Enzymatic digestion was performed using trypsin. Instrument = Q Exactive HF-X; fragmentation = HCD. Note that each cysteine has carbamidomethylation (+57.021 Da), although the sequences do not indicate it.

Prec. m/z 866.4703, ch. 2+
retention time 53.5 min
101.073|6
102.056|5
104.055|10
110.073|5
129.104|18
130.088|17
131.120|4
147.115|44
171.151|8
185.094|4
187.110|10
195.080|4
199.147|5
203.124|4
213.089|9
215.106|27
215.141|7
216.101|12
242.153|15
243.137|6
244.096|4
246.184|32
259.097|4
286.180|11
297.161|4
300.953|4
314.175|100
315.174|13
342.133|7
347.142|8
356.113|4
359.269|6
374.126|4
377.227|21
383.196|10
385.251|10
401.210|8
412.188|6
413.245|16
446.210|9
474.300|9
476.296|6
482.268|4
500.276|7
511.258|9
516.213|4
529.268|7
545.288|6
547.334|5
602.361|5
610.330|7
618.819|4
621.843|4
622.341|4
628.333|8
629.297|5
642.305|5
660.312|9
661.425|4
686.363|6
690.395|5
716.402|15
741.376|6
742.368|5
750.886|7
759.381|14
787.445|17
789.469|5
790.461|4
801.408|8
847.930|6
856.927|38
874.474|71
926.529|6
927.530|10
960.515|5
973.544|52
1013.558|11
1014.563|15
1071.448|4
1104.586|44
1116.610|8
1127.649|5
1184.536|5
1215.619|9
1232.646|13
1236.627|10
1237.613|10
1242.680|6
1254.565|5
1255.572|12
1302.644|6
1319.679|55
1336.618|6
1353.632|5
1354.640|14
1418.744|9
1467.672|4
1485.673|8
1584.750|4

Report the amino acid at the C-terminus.
Lysine [K].

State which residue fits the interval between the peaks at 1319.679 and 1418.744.
gap=99.065; residue=valine (V); residue mass=99.068

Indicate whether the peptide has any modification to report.
No, none.

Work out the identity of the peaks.
b3 = 314.18, y8 = 874.47, y12 = 1319.68, y9 = 973.54, y1 = 147.12, y10 = 1104.59, y2 = 246.18, b2 = 215.11, y1-H2O = 129.10, y1-NH3 = 130.09, y7 = 787.45, b4 = 413.25, y6 = 716.40, b7 = 759.38, y11 = 1232.65, internal SQ = 216.10, a3 = 286.18, immonium M = 104.06, a4 = 385.25, a2 = 187.11, y13 = 1418.74, y11-NH3 = 1215.62, internal VSQM = 446.21, y4 = 474.30, internal SQM = 347.14, internal DVVS = 401.21, b6 = 628.33, internal VV-CO = 171.15, b5 = 500.28, b6-H2O = 610.33, y3 = 359.27, b7-H2O = 741.38, immonium Q = 101.07, y12-NH3 = 1302.64, y5 = 602.36, internal VV = 199.15, internal QD = 244.10, b5-H2O = 482.27

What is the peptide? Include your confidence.
VDVVSQMVSANQDLVK
Estimated probability: 90%
Next best: n/a
Likely co-fragmented peptide: ETEEDLSHELAVMVK [z=2] - y3 = 377.23, y4 = 476.30, y5 = 547.33, y7 = 789.47, y8 = 926.53, y9 = 1013.56, b11 = 1254.57, b12 = 1353.63